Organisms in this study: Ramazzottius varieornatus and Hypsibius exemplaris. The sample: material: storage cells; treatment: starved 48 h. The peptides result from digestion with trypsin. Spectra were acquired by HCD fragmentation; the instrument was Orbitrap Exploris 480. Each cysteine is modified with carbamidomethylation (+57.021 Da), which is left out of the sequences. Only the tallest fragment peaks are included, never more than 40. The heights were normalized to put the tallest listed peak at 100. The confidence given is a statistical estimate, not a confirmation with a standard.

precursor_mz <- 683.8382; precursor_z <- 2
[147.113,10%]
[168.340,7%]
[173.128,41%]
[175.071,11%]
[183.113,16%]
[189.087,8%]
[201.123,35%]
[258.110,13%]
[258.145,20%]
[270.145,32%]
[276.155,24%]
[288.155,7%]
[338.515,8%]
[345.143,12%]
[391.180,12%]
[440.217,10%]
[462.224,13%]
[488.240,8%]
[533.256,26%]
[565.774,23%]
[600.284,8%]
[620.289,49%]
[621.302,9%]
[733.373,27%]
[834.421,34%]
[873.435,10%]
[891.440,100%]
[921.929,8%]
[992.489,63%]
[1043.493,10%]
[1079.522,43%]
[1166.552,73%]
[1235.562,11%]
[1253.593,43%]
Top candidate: LSSSTGTLSAADEK
Assignment confidence: high, 99%
Bond coverage: 13 of 13 | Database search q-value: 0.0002 | Protein: Vacuolar protein sorting-associated protein 13 (RvY_17060-1, A0A1D1W7X1) | Residues: 390-403 | Protein's organism: Ramazzottius varieornatus | Observed mass: 1365.662 Da | Order not fixed by the main ion series: none
Marked peaks:
y9+ 891.440
y12+ 1166.552
y10+ 992.489
y6+ 620.289
y11+ 1079.522
y13+ 1253.593
a2+ 173.128
b2+ 201.123
b9+ 834.421
b3-H2O+ 270.145
y7+ 733.373
b6+ 533.256
y2+ 276.155
y2-H2O+ 258.145
b2-H2O+ 183.113
y4+ 462.224
internal-AAD 258.110
y3+ 391.180
internal-SAAD 345.143
internal-SS 175.071
y9-H2O+ 873.435
y1+ 147.113
internal-ST 189.087
b3+ 288.155